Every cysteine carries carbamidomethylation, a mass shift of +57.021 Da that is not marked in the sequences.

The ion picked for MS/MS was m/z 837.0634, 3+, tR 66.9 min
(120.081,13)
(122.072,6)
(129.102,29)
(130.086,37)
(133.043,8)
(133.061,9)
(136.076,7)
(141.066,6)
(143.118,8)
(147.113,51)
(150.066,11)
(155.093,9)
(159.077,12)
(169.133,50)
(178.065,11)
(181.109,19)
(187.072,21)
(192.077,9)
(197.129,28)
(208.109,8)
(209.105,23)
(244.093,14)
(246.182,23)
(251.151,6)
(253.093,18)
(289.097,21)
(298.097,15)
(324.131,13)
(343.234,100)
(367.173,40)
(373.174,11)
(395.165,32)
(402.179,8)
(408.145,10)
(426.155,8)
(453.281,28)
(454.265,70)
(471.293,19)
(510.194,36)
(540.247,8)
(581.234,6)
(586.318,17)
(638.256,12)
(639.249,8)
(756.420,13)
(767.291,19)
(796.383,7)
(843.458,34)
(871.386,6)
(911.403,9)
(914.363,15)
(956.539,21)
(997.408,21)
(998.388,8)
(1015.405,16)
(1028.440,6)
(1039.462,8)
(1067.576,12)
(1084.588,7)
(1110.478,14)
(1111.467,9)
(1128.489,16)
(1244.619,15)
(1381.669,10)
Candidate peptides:
- GEAHDQEFTIHCQISGIDQPVK (prob. 99%)
Formula: C107H165N31O37S; Monoisotopic mass: 2508.1703 Da; Bond coverage: 18 of 21; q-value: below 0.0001; Taxon: Proteus mirabilis; Stretches of unproven order: G1-E2, A3-H4, G16-I17
Explained peaks: 120.081 -> Imm-F | 129.102 -> y1-H2O+ | 130.086 -> y1-NH3+ | 133.043 -> Imm-C(cam) | 147.113 -> y1+ | 159.077 -> a2+ | 169.133 -> PV-CO internal | 181.109 -> AH-CO internal | 187.072 -> b2+ | 197.129 -> PV internal | 209.105 -> AH internal | 244.093 -> DQ internal | 246.182 -> y2+ | 251.151 -> IH internal | 253.093 -> HD internal | 289.097 -> CQ internal | 298.097 -> HC internal | 324.131 -> AHD internal | 343.234 -> y3+ | 367.173 -> a4+ | 373.174 -> SGID internal | 395.165 -> b4+ | 402.179 -> CQI internal | 426.155 -> HCQ internal | 453.281 -> y4-H2O+ | 454.265 -> y4-NH3+ | 471.293 -> y4+ | 510.194 -> b5+ | 586.318 -> y5+ | 638.256 -> b6+ | 756.420 -> y7+ | 767.291 -> b7+ | 843.458 -> y8+ | 914.363 -> b8+ | 956.539 -> y9+ | 997.408 -> b9-H2O+ | 998.388 -> b9-NH3+ | 1015.405 -> b9+ | 1067.576 -> y10-NH3+ | 1084.588 -> y10+ | 1110.478 -> b10-H2O+ | 1111.467 -> b10-NH3+ | 1128.489 -> b10+ | 1244.619 -> y11+ | 1381.669 -> y12+

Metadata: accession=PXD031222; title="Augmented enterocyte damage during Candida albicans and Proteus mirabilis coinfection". Organisms in this study: Candida albicans and Proteus mirabilis HI4320. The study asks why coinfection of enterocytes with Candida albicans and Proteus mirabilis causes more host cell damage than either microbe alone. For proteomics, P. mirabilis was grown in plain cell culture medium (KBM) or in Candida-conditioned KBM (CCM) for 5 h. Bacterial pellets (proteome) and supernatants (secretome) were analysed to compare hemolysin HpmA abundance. Sample conditions: strain: HI4320; medium: KBM cell culture medium; treatment: none (unconditioned medium); time: 5 h. The proteins had been digested by trypsin. MS used: Q Exactive HF.